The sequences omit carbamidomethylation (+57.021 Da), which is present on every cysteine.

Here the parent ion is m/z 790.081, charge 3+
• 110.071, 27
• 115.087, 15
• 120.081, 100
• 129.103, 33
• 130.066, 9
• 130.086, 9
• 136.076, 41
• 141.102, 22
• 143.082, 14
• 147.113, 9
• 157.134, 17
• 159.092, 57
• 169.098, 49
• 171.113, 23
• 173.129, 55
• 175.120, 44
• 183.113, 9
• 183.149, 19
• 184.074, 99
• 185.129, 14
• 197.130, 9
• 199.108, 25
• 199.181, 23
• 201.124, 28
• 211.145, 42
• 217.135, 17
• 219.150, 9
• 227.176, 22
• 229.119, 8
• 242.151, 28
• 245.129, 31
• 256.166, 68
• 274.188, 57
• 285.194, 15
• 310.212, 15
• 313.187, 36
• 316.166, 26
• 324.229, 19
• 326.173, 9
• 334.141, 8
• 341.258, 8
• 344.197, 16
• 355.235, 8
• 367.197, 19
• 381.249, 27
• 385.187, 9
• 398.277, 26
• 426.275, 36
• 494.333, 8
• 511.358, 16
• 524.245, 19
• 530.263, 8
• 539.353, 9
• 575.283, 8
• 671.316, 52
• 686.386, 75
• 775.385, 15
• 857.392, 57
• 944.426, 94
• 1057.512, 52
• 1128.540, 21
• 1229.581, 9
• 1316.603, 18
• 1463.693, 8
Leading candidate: no reliable match
Neutral mass: 2367.221 Da

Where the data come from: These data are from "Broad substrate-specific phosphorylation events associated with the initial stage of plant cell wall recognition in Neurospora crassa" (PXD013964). The sample is from Neurospora crassa. Conditions of this sample: strain: FGSC 2489; genotype: wild type; medium: Vogel's salts, pre-grown on 2% sucrose; treatment: cellobiose; dose: 0.5%; time: 2 minute. Proteins were cut into peptides with trypsin. MS/MS acquired on Q Exactive.